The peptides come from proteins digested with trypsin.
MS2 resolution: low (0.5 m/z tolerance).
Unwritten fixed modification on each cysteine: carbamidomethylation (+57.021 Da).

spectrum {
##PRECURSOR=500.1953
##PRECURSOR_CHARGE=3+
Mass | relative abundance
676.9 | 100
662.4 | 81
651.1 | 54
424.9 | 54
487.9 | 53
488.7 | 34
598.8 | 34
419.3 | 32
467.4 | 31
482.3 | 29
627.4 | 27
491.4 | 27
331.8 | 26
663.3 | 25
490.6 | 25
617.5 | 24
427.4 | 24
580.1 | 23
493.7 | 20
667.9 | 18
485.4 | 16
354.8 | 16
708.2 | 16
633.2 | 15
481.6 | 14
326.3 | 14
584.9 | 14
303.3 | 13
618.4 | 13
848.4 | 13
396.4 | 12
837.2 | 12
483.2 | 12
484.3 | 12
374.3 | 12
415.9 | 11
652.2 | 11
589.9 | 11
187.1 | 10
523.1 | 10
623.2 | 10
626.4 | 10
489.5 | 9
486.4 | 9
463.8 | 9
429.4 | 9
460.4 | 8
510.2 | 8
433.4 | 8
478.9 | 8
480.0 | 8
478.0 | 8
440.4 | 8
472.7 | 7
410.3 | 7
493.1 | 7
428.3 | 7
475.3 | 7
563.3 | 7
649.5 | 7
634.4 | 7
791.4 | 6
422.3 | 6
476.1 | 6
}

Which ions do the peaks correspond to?
303.3: y3, 374.3: y4, 662.4: y6, 331.8: y6++, 791.4: y7, 396.4: y7++, 848.4: y8, 424.9: y8++, 460.4: y9++, 488.7: y10++, 626.4: y12++, 523.1: b4, 580.1: b5, 651.1: b6, 708.2: b7, 354.8: b7++, 837.2: b8, 419.3: b8++, 563.3: b10++, 598.8: b11++, 627.4: b12++, 676.9: b13++, 484.3: y5-H2O, 633.2: b6-H2O, 410.3: b8-H2O++, 634.4: b6-H2O M+1, 652.2: b6 M+1, 663.3: y6 M+1

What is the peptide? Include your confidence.
SCDCGAGECQAGVK, 0.99

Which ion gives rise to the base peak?
The ion at m/z 676.9 is b13++, corresponding to the first 13 residues (SCDCGAGECQAGV), charge 2+.